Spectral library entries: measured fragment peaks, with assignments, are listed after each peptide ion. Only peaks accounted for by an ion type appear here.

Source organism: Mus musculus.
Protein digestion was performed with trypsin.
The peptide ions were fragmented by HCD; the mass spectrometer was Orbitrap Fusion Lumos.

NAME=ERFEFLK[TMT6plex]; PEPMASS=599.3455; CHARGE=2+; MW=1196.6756
Peak,peak_mz,norm. int.,assignment
1,120.081,317,immonium F
2,230.170,535,cleaved tag
3,249.123,113,int FE-CO
4,268.140,51,b2-H2O
5,269.124,696,b2-NH3
6,277.118,298,int FE
7,286.151,310,b2
8,376.276,1000,y1
9,405.224,50,a3
10,416.193,228,b3-NH3
11,424.187,72,int FEF
12,433.219,75,b3
13,489.360,697,y2
14,526.311,306,y6-NH3++
15,534.268,189,a4
16,534.824,650,y6++
17,545.236,194,b4-NH3
18,562.262,332,b4
19,590.340,501,prec-H2O++
20,590.832,120,prec-NH3++
21,636.428,925,y3
22,681.336,81,a5
23,692.304,106,b5-NH3
24,709.331,149,b5
25,747.460,153,y4-H2O
26,765.471,548,y4
27,794.419,232,a6
28,805.388,44,b6-NH3
29,822.414,241,b6
30,912.538,754,y5
//
ID confidence: high